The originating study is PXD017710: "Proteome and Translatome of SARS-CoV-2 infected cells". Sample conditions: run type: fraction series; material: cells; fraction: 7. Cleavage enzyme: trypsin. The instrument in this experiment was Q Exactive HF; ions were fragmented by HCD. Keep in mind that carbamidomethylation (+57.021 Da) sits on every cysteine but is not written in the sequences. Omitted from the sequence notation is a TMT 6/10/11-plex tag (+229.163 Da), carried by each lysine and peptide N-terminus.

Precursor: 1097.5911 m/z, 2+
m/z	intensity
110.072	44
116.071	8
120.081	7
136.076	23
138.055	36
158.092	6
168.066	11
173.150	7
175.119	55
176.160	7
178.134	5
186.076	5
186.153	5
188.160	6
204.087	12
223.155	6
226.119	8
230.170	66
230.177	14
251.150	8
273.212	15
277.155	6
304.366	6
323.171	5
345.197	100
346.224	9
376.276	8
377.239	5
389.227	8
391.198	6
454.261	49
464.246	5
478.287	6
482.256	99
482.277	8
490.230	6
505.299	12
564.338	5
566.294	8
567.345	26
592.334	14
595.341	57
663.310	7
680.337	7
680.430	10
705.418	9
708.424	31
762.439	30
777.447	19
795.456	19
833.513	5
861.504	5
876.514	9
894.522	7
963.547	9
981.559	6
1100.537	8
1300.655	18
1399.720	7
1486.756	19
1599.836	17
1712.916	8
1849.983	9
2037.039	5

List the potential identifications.
1. DHLLSVSLSGYINYLDR	almost certain, 99%

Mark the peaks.
* 110.07 = immonium H
* 136.08 = immonium Y
* 158.09 = y1-NH3
* 175.12 = y1
* 223.16 = int. HL-CO
* 230.17 = whole tag
* 251.15 = int. HL
* 277.16 = int. YI
* 345.20 = b1
* 391.20 = int. YIN
* 454.26 = a2
* 464.25 = b2-H2O
* 482.26 = b2
* 566.29 = y4
* 567.35 = a3
* 595.34 = b3
* 663.31 = y5-NH3
* 680.34 = y5
* 680.43 = a4
* 708.42 = b4
* 777.45 = b5-H2O
* 795.46 = b5
* 876.51 = b6-H2O
* 894.52 = b6
* 963.55 = b7-H2O
* 981.56 = b7
* 1100.54 = y9
* 1300.66 = y11
* 1399.72 = y12
* 1486.76 = y13
* 1599.84 = y14
* 1712.92 = y15
* 1849.98 = y16

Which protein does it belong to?
WD repeat-containing protein 1 (WDR1, O75083), residues 290 to 306.

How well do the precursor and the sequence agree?
+2.0 ppm, based on a calculated m/z of 1097.5889.